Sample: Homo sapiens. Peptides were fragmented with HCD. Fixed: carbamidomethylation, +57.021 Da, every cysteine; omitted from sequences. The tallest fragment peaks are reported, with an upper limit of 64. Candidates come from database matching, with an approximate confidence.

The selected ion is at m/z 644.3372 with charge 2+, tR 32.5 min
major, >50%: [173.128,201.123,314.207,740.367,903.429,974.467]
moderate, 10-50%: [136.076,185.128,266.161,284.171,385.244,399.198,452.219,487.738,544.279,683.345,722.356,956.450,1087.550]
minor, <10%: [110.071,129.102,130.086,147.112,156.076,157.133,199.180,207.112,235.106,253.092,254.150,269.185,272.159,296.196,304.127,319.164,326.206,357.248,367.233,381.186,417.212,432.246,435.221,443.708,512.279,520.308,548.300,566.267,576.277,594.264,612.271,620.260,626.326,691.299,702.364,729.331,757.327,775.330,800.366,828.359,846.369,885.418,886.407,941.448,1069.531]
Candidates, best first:
#1 SLIAYGGNIDHK [secure]
Precursor error: -1.6 ppm | Share of listed intensity explained: 88% | Bonds covered: 10 of 11 | Protein match: Ankyrin repeat and SOCS box protein 9 (ASB9, Q96DX5) | Position in protein: 152-163 | Measured neutral mass: 1286.660 Da
Annotation: 147.112 = y1, 284.171 = y2, 399.198 = y3, 512.279 = y4, 626.326 = y5, 683.345 = y6, 740.367 = y7, 903.429 = y8, 452.219 = y8++, 974.467 = y9, 487.738 = y9++, 1087.550 = y10, 544.279 = y10++, 201.123 = b2, 314.207 = b3, 385.244 = b4, 129.102 = y1-H2O, 130.086 = y1-NH3, 266.161 = y2-H2O, 381.186 = y3-H2O, 722.356 = y7-H2O, 885.418 = y8-H2O, 886.407 = y8-NH3, 443.708 = y8-NH3++, 956.450 = y9-H2O, 1069.531 = y10-H2O, 296.196 = b3-H2O, 367.233 = b4-H2O, 173.128 = a2, 357.248 = a4, 157.133 = internal-IA-CO, 185.128 = internal-IA, 207.112 = internal-AY-CO, 235.106 = internal-AY, 253.092 = internal-DH, 110.071 = immonium H, 136.076 = immonium Y